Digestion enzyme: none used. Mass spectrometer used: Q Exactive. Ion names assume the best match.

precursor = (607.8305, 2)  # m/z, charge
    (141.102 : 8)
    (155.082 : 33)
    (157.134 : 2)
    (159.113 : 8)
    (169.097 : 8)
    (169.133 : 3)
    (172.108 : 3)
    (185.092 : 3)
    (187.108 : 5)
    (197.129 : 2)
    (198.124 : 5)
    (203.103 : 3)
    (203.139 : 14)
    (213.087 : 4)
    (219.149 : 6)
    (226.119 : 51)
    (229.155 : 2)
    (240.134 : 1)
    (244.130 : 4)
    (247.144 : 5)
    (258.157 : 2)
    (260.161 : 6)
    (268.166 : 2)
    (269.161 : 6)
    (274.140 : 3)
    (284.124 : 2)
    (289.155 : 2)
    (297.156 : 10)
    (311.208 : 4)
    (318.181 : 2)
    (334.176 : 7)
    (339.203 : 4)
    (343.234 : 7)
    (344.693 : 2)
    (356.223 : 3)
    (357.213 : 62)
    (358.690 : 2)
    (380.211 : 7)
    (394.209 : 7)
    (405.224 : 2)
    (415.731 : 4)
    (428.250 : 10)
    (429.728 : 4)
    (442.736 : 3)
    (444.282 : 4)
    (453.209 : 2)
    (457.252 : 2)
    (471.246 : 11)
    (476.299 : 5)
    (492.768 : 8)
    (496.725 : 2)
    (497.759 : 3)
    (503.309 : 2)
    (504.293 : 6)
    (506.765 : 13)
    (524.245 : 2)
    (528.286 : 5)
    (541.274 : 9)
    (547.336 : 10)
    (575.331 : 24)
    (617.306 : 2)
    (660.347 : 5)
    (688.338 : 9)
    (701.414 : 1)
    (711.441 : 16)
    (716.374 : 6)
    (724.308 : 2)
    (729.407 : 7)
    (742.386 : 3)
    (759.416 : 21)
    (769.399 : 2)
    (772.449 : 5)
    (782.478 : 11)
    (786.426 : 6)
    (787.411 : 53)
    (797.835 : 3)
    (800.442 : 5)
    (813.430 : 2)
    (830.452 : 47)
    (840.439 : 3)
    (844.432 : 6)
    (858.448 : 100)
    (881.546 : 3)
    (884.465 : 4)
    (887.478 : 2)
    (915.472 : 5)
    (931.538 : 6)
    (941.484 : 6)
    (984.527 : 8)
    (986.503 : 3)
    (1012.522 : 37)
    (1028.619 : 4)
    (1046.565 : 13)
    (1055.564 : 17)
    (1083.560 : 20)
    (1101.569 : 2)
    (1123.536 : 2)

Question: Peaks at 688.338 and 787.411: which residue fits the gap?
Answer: A gap of 99.073 fits valine (V), residue mass 99.068.

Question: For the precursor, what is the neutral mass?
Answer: By the relation M = (m/z − 1.00728) × 2, M is 1213.646 Da.

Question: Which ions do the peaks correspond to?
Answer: 141.102 a2, 155.082 internal PG, 169.097 b2, 185.092 internal PD-CO, 203.139 y2, 213.087 internal PD, 219.149 internal FV-CO, 226.119 internal APG, 247.144 internal FV, 258.157 internal TR, 260.161 y3, 268.166 internal VAP, 284.124 b3, 297.156 internal APGA, 318.181 internal FVA, 339.203 y4-H2O, 357.213 y4, 394.209 b7++, 405.224 internal TRF, 428.250 y5, 429.728 b8++, 497.759 b10-H2O++, 504.293 internal TRFV, 506.765 b10++, 524.245 b5-NH3, 541.274 b5, 617.306 internal PDTRF, 660.347 a6, 688.338 b6, 716.374 internal PDTRFV, 759.416 a7, 769.399 b7-H2O, 787.411 b7, 830.452 a8, 840.439 b8-H2O, 858.448 b8, 931.538 y9, 984.527 a10, 1012.522 b10, 1046.565 y10, 1055.564 a11, 1083.560 b11

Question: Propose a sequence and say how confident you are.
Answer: {"APDTRFVAPGAL": "99%"}

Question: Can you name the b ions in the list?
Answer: b2, b3, b5, b6, b7, b8, b10 and b11.